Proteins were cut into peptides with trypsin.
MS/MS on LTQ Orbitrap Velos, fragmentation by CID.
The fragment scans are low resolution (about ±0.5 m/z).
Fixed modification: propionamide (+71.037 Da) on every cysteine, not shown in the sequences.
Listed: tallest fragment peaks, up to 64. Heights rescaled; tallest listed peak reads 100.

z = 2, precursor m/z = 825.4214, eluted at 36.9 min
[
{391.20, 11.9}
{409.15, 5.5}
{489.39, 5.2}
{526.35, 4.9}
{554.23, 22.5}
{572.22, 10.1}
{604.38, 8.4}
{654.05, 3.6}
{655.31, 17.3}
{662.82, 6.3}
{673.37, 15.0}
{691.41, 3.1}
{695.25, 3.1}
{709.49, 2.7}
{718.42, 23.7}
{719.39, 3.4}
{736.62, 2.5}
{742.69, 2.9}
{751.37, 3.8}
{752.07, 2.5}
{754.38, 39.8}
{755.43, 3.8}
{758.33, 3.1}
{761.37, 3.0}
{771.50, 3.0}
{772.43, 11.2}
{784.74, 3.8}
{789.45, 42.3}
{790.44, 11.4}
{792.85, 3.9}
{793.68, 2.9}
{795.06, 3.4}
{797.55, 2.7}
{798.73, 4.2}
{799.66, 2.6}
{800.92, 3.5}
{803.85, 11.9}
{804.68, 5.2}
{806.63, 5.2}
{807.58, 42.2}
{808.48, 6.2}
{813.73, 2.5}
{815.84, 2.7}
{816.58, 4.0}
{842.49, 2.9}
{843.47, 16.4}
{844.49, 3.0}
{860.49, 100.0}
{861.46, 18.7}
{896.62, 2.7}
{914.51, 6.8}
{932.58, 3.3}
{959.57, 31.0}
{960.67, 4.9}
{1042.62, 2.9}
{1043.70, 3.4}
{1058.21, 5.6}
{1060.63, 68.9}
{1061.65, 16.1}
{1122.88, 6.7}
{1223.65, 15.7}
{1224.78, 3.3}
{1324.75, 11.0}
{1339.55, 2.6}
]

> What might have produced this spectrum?
EPVTYTVAANDTLQK [99%]

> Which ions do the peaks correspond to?
* 860.49 = y8
* 1060.63 = y10
* 789.45 = y7
* 959.57 = y9
* 718.42 = y6
* 843.47 = b8-H2O or y8-NH3
* 1061.65 = y10 isotope
* 1223.65 = y11
* 673.37 = b6-H2O
* 790.44 = b7
* 772.43 = b7-H2O or y7-NH3
* 1324.75 = y12
* 572.22 = b5-H2O
* 604.38 = y5
* 914.51 = b9-H2O
* 489.39 = y4
* 960.67 = y9 isotope
* 816.58 = parent-H2O(2+)
* 719.39 = y6 isotope
* 1224.78 = y11 isotope
* 932.58 = b9
* 691.41 = b6
* 771.50 = y7-H2O
* 1042.62 = y10-H2O
* 842.49 = y8-H2O